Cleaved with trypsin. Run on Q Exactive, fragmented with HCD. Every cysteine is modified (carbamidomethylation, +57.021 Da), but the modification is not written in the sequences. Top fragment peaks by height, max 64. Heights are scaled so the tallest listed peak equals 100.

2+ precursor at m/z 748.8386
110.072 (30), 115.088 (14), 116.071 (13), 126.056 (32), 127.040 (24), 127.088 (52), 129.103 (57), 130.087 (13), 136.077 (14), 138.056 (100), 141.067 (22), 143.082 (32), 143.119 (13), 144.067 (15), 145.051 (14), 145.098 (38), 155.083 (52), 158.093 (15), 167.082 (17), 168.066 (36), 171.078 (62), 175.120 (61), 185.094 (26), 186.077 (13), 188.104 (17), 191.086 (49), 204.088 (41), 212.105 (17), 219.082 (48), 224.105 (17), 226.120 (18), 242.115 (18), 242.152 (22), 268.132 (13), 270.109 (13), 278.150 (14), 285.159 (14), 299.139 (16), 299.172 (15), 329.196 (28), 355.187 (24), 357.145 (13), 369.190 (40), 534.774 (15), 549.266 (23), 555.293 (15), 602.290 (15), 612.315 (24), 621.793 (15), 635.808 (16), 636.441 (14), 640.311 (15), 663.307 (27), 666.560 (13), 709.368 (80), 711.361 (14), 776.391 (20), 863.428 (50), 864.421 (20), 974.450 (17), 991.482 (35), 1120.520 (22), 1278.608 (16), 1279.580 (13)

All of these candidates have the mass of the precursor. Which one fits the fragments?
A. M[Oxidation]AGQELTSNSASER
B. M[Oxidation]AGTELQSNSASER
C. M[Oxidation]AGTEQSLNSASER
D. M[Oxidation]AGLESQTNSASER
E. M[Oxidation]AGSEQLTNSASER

(C)
Matched ions (b and y): 5 for A, 7 for B, 9 for C, 5 for D and 5 for E.

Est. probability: 90%
Peak identities:
- 175.120: y1
- 155.083: b2-CH4SO
- 863.428: y8
- 191.086: a2
- 219.082: b2
- 991.482: y9
- 663.307: y6
- 549.266: y5
- 1120.520: y10
- 776.391: y7
- 212.105: b3-CH4SO
- 974.450: y9-NH3
- 1278.608: y12
- 602.290: y11-H2O^2
- 158.093: y1-NH3